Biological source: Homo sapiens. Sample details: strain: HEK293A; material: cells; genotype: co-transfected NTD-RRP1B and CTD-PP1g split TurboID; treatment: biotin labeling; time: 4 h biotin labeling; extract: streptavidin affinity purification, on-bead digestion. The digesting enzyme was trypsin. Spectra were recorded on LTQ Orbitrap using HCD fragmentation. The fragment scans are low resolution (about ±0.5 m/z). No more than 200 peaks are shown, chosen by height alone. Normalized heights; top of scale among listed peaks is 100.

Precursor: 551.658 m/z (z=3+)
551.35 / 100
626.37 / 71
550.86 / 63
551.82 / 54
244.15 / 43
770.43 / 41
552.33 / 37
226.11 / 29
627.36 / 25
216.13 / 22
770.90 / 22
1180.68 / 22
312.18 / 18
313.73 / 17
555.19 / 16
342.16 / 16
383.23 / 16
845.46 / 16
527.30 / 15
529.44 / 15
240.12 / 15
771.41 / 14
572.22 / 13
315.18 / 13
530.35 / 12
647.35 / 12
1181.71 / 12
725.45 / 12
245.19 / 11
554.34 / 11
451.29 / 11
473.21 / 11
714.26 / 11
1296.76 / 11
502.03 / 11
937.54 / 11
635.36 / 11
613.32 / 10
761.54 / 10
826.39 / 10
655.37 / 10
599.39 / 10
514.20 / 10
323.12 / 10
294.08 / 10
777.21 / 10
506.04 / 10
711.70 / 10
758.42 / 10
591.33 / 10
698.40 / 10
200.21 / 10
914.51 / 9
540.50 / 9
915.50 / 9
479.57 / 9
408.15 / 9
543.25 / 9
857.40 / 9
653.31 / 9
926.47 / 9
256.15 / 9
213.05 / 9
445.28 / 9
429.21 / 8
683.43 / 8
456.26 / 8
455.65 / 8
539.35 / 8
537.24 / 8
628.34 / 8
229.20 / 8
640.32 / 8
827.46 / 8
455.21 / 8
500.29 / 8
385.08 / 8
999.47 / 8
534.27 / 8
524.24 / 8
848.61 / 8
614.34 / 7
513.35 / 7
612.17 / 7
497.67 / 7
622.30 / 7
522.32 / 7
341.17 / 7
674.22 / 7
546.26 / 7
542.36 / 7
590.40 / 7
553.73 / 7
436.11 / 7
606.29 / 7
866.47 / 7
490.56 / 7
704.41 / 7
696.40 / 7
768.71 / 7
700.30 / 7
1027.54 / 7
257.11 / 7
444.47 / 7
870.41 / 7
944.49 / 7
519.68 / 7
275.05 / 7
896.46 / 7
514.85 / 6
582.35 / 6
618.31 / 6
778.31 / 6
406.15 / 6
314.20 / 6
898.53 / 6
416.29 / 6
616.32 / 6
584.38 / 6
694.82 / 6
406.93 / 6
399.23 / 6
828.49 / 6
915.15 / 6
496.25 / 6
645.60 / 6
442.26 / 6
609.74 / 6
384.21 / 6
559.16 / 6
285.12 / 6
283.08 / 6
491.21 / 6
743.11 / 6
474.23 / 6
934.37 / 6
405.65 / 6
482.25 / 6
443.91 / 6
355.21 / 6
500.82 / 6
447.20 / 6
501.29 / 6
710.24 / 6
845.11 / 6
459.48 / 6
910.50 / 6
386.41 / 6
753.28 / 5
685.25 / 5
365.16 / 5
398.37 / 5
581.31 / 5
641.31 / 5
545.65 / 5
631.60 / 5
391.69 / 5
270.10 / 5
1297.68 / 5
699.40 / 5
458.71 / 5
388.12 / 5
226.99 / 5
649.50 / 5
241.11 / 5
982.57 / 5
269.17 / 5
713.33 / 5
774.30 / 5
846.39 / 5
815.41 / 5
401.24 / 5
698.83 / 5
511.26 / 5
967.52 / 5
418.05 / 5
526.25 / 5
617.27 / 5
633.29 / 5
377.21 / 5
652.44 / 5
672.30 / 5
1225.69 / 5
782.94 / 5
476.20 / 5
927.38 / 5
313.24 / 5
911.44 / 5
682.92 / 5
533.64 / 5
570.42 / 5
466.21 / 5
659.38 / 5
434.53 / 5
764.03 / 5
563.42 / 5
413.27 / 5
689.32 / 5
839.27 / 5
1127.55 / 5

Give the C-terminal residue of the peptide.
Residue: lysine (K).

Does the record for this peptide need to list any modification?
No reportable modification.

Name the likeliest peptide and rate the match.
LGSSKPKETVPTLAPK (prob. 0.99)

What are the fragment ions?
[(226.11, "y2-H2O"), (240.12, "b3-H2O"), (244.15, "y2"), (315.18, "y3"), (455.21, "b5-H2O"), (473.21, "b5"), (511.26, "y5-H2O"), (514.20, "b10 2+ or y15 3+"), (570.42, "b6"), (613.32, "b12 2+"), (626.37, "y6"), (627.36, "y6 13C"), (698.40, "b7 or y13 2+"), (725.45, "y7"), (770.43, "y15 2+"), (826.39, "y8"), (910.50, "b9-H2O"), (1027.54, "b10"), (1180.68, "y11"), (1181.71, "y11 13C"), (1225.69, "b12")]